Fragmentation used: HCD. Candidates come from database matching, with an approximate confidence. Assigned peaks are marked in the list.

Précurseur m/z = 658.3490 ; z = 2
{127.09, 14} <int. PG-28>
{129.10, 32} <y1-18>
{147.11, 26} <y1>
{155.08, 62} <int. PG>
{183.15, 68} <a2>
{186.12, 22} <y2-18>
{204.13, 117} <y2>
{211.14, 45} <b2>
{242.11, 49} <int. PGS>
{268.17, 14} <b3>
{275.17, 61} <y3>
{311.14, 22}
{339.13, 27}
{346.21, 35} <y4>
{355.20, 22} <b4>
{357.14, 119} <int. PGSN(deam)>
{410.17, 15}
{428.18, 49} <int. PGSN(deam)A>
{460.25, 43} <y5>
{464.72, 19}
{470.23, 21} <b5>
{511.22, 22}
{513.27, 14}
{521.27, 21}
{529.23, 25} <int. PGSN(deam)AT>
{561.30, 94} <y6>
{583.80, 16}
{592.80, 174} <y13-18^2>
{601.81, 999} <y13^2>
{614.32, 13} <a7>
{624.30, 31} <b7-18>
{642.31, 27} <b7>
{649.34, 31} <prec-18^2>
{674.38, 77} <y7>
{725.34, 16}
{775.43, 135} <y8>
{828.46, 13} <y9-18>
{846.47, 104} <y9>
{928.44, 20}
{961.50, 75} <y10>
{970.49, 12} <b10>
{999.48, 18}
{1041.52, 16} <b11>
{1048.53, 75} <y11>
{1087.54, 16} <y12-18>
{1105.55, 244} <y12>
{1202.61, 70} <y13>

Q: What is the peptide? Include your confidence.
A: IPGSN(deam)ATLTNAAGK
Estimated confidence: 0.99
Alternatives: none